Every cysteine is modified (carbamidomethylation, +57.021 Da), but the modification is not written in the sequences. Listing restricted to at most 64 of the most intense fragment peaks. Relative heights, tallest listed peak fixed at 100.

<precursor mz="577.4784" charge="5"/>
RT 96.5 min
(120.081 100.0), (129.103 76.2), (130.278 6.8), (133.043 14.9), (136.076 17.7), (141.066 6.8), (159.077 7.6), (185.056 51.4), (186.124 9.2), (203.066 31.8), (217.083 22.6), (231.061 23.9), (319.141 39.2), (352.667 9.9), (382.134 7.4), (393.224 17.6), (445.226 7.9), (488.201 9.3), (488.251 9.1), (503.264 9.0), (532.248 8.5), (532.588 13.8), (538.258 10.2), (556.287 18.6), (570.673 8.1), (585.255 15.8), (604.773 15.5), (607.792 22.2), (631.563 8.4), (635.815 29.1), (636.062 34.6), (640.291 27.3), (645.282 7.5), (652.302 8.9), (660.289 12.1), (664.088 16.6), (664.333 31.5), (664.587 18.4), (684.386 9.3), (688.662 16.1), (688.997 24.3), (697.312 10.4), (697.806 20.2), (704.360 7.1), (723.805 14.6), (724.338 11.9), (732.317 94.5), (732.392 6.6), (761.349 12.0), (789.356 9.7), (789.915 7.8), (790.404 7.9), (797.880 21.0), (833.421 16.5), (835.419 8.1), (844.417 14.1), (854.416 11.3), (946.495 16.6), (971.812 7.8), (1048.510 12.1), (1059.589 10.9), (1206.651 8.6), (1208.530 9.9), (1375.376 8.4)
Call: DDILRFGTEELFKEDEGKEEAIHY
Conf.: fairly confident, 90%
Mods: none | Chemical formula: C128H191N31O45 | Mass error: -1.9 ppm | Intensity explained: 28% | Bond coverage: 10 of 23 | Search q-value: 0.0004 | Source protein: Chromodomain-helicase-DNA-binding protein Mi-2 homolog isoform X1 (LOC113504594, A0A7E5WPT3) | Residues: 1221-1244 | Residues whose order the peaks leave open: I3-E10, E14-D15, E16-G17, A21-I22, H23-Y24
Matched peaks:
imm F: 120.081
y2: 319.141
a2: 203.066
b2: 231.061
y13++: 797.880
imm Y: 136.076
y11++: 660.289
y6: 761.349
y12++: 724.338
y14++: 854.416
y9++: 538.258
y13-NH3++: 789.356
y4: 503.264
y13+++: 532.248
y7++: 445.226

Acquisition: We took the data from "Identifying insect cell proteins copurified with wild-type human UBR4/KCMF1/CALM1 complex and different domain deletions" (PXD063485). This one is from Trichoplusia ni. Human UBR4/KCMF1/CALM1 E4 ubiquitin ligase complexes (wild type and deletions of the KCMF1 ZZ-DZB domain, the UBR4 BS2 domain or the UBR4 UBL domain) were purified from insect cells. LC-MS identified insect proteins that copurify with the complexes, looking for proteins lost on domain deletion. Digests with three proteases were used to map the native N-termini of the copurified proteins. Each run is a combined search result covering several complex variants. The digest was prepared with Asp-N. Fragmentation was carried out by HCD, with Orbitrap Exploris 480 as the instrument.